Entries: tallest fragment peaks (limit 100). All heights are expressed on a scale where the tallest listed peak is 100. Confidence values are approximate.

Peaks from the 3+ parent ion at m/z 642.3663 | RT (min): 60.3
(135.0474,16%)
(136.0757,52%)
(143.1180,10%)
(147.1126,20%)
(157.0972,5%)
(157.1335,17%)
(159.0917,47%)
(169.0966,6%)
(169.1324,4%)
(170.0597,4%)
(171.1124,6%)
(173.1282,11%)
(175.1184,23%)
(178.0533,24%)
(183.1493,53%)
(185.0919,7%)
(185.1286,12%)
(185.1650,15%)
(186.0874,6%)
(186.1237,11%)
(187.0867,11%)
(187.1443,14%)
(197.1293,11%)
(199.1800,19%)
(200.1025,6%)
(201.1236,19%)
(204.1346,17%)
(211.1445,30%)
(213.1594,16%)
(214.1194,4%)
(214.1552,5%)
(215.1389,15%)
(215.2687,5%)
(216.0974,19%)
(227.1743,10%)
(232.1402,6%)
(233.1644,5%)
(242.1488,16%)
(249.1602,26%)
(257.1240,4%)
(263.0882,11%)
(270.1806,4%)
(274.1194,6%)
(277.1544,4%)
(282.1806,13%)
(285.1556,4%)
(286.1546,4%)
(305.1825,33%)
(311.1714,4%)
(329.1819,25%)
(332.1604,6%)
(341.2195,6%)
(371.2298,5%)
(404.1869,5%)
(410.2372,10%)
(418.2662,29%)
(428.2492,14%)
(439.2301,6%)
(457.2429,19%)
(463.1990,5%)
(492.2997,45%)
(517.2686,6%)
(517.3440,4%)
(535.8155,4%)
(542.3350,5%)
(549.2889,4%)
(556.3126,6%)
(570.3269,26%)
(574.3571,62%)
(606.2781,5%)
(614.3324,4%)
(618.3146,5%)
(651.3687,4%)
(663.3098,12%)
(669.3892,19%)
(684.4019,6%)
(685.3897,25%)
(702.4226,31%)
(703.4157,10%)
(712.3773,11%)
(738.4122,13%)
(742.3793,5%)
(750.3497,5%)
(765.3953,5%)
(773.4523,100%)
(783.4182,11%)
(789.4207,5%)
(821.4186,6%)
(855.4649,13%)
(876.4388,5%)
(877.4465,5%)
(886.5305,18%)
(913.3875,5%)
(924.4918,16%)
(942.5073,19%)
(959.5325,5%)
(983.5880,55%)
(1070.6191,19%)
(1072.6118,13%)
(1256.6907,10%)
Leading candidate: AGISQIVWSPIAQGVLTGK
Match probability: 99%
Competing matches: -
Chemical formula: C88H145N23O25; Precursor mass error: -0.6 ppm; Matched intensity: 71%; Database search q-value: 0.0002; Protein: Potassium channel beta chain (FRAAL5130, Q0RFH3); Organism: Frankia alni; Residues the ladder does not order: A1-I3, G14-V15
Assignments:
143.12 → internal GI-CO
147.11 → y(1)
157.10 → internal GV
157.13 → internal IA-CO
159.09 → immonium W
171.11 → internal GI
183.15 → internal PI-CO
185.09 → internal SP
185.13 → internal IA
185.17 → internal IV-CO
186.09 → internal QG
186.12 → y(2)-H2O
187.14 → internal LT-CO
197.13 → internal LT-H2O
200.10 → internal AQ
201.12 → y(4)-NH3(2+)
204.13 → y(2)
211.14 → internal PI
213.16 → internal IV
214.16 → a(3)
215.14 → internal LT
216.10 → internal SQ
242.15 → b(3)
257.12 → internal AQG
270.18 → internal GVL
274.12 → internal WS
282.18 → internal PIA
285.16 → internal QGV
286.15 → internal VW
305.18 → y(3)
311.17 → b(4)-H2O
329.18 → b(4)
341.22 → internal QIV
371.23 → internal GVLT
410.24 → internal PIAQ
418.27 → y(4)
428.25 → internal SQIV
439.23 → b(5)-H2O
457.24 → b(5)
492.30 → y(10)(2+)
535.82 → y(11)(2+)
570.33 → b(6)
574.36 → y(6)
669.39 → b(7)
684.40 → y(7)-H2O
685.39 → y(7)-NH3
702.42 → y(7)
773.45 → y(8)
855.46 → b(8)
886.53 → y(9)
924.49 → b(9)-H2O
942.51 → b(9)
983.59 → y(10)
1070.62 → y(11)
1256.69 → y(12)

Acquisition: The sample was prepared from Frankia alni. Experimental condition: strain: ACN14a. For digestion, trypsin was used. Source instrument: Q Exactive HF.